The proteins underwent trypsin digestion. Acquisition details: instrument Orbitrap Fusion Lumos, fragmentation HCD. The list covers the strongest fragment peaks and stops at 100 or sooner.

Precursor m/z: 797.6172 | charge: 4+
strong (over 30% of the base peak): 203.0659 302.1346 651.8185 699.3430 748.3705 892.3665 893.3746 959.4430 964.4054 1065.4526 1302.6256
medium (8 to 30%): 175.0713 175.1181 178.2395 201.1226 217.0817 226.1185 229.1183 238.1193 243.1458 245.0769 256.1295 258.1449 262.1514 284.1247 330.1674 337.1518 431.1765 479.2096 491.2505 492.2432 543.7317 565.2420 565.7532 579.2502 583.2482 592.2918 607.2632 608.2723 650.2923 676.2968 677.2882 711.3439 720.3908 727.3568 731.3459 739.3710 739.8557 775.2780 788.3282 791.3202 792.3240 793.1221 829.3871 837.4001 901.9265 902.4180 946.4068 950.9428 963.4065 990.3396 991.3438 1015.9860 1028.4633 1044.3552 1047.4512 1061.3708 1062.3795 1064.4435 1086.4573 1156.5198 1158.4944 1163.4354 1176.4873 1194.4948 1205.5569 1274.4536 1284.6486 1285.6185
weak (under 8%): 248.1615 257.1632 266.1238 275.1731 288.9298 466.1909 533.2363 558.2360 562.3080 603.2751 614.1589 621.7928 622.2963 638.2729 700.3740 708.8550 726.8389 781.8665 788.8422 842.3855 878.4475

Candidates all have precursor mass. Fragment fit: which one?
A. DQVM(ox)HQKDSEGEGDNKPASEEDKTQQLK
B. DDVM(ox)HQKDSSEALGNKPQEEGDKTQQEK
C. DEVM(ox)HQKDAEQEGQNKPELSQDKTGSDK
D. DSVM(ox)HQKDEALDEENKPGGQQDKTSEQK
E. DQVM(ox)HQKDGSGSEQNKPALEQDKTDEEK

Answer: D (DSVM(ox)HQKDEALDEENKPGGQQDKTSEQK). Matched b and y ions stand at 0 for A, 1 for B, 1 for C, 18 for D and 0 for E.

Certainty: confident
Peak assignments: 1302.6256 -> y12, 302.1346 -> b3, 203.0659 -> b2, 651.8185 -> y12^2, 959.4430 -> y17^2, 258.1449 -> y2-17, 284.1247 -> b3-18, 592.2918 -> y5, 720.3908 -> y6, 175.0713 -> a2, 579.2502 -> b10^2, 583.2482 -> int PGGQQD, 837.4001 -> y15^2, 1015.9860 -> y18^2, 1205.5569 -> y11, 479.2096 -> b8^2, 950.9428 -> y17-17^2, 1285.6185 -> y12-17, 1086.4573 -> b9, 901.9265 -> y16^2, 793.1221 -> prec-18^4, 491.2505 -> y4, 543.7317 -> b9^2, 650.2923 -> b6-64, 257.1632 -> y2-18, 275.1731 -> y2, 842.3855 -> b7